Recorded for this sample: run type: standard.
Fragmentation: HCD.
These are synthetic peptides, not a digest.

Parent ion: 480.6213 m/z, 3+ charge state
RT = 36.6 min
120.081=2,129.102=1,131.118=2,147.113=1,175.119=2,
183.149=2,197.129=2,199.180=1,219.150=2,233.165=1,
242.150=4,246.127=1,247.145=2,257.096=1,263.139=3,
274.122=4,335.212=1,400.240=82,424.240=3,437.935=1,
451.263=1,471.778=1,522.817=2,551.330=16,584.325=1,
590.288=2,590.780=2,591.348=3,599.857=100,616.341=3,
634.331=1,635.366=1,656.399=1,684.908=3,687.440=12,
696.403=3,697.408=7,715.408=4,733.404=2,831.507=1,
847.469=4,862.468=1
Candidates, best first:
1. AGLPGGRPVALLYR: almost certain
Formula: C66H110N20O16
Calculated mass: 1438.8409 Da
Precursor error: +0.8 ppm
Intensity explained: 74%
Bond coverage: 8 of 13
Peak assignments: y11 2+ = 599.857 | y11 3+ = 400.240 | y10 2+ = 551.330 | b3 = 242.150 | y13 2+ = 684.908 | y9 2+ = 522.817 | internal-PV = 197.129 | y1 = 175.119 | y12 3+ = 437.935 | y3 = 451.263 | y7 = 831.507 | y12 2+ = 656.399